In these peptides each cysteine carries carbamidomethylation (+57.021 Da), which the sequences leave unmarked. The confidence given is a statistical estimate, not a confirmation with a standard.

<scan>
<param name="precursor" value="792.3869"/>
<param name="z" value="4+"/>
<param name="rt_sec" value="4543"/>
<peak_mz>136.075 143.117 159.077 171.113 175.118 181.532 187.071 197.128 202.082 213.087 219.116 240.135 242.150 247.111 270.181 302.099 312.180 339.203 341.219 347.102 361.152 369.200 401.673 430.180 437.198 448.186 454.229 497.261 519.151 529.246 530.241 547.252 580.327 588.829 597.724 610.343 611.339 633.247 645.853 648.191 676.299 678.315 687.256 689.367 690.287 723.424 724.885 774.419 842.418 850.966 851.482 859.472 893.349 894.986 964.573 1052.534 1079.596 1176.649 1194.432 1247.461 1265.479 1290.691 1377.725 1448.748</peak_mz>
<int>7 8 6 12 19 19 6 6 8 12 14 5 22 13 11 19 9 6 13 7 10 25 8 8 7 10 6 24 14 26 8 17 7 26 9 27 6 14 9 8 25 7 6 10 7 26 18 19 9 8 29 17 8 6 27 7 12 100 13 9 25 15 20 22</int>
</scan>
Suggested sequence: M(ox)VNSVEGCADDALAGLVASNPDLQLLQGHR, 0.99
Mods: oxidation on M1; Precursor error: +0.1 ppm; Bond coverage: 24 of 29; Protein match: Triokinase/FMN cyclase (Tkfc, Q8VC30); Residues: 6-35; Protein's organism: Mus musculus; Residues whose order the peaks leave open: M1-V2, G7-C8, A9-D11, G15-L16
Peak assignments: 143.12 [internal GL-CO], 159.08 [internal AS], 171.11 [internal GL], 175.12 [y1+], 187.07 [internal EG], 202.08 [internal NS], 213.09 [internal PD], 219.12 [a2+], 242.15 [internal LQ], 247.11 [b2+], 270.18 [internal GLV], 302.10 [internal ADD], 312.18 [y2+], 341.22 [internal AGLV], 347.10 [internal EGC], 361.15 [b3+], 369.20 [y3+], 430.18 [b4-H2O+], 448.19 [b4+], 454.23 [internal PDLQ], 497.26 [y4+], 529.25 [b5-H2O+], 547.25 [b5+], 588.83 [y10++], 610.34 [y5+], 645.85 [y11++], 676.30 [b6+], 689.37 [y12++], 723.42 [y6+], 724.89 [y13++], 774.42 [y14++], 850.97 [y16-NH3++], 851.48 [y7+], 859.47 [y16++], 893.35 [b8+], 894.99 [y17++], 964.57 [y8+], 1079.60 [y9+], 1176.65 [y10+], 1194.43 [b11+], 1247.46 [b12-H2O+], 1265.48 [b12+], 1290.69 [y11+], 1377.73 [y12+], 1448.75 [y13+]

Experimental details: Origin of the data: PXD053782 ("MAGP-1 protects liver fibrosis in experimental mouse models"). organism=Mus musculus. Sample conditions: material: liver extracellular matrix scaffold; genotype: wild type (Mfap2+/+ littermate); treatment: carbon tetrachloride (CCl4) injection; time: 8 weeks of CCl4; extract: decellularized insoluble matrix, in-solution digest. Protein digestion was performed with trypsin. The mass spectrometer used was LTQ Orbitrap Elite, with HCD as the fragmentation method.